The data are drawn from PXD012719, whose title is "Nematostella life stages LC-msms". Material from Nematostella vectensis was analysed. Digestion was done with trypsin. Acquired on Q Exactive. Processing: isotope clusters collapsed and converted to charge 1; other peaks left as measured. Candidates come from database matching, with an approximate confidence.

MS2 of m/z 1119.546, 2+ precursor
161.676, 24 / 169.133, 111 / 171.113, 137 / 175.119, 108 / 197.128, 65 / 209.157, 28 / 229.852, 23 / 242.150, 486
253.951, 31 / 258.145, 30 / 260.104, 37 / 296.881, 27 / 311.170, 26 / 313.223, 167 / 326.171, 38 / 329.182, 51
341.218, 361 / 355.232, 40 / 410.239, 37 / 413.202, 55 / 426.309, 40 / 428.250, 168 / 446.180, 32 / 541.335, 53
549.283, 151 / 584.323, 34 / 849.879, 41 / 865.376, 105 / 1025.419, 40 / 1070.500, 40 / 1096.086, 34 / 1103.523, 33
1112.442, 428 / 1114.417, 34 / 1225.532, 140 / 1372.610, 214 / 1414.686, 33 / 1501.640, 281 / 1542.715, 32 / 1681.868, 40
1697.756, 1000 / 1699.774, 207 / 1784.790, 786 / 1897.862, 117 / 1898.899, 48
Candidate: GLAVISPVEFISC(cam)SNDC(cam)TIR
Chance of being right: 0.99
Molecular formula: C95H156N26O32S2 | Calculated mass: 2237.0820 Da | Matched intensity: 81% | Cleavages seen: 13 of 19 | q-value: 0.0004 | Protein: Phospholipase A-2-activating protein (NEMVEDRAFT_v1g170954, A7SIH5) | Species: Nematostella vectensis
Fragment matches:
ion	m/z
y14	1697.756
y15	1784.790
b3	242.150
y9	1112.442
b4	341.218
y12	1501.640
y11	1372.610
a4	313.223
y4	549.283
y10	1225.532
b2	171.113
y16	1897.862
int. PV-CO	169.133
y1	175.119
y7	865.376
int. PV	197.128
int. SPVE	413.202
b6	541.335
y8	1025.419
int. PVE	326.171